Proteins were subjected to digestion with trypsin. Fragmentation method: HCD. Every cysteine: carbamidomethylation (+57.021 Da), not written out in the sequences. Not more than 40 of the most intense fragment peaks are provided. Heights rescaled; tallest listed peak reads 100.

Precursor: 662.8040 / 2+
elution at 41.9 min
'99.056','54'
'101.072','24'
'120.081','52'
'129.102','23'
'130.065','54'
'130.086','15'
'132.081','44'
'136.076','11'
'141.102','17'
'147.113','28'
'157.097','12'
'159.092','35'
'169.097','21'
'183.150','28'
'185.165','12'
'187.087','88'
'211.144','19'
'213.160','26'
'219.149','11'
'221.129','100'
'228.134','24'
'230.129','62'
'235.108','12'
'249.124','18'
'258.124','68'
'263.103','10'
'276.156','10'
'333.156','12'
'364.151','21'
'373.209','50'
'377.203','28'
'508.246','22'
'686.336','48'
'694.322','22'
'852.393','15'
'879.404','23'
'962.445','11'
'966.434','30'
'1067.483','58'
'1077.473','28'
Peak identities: 258.124 = b2, 230.129 = a2, 1067.483 = y9, 159.092 = Imm-W, 966.434 = y8, 147.113 = y1, 377.203 = y3, 101.072 = Imm-Q, 879.404 = y7, 129.102 = y1-H2O, 508.246 = y4, 694.322 = y5, 130.086 = y1-NH3, 276.156 = y2
Matches:
* AWTSGQWMTEK, 0.99
Chemical formula: C59H85N15O18S; Monoisotopic mass: 1323.5918 Da; Precursor error: +1.3 ppm; Bonds covered: 8 of 10; Measured neutral mass: 1323.593 Da
Likely co-fragmented peptide: TFDFEPTDPEK (2+, m/z 663.30): 249.124 = b2, 364.151 = b3, 373.209 = y3, 686.336 = y6, 962.445 = y8, 1077.473 = y9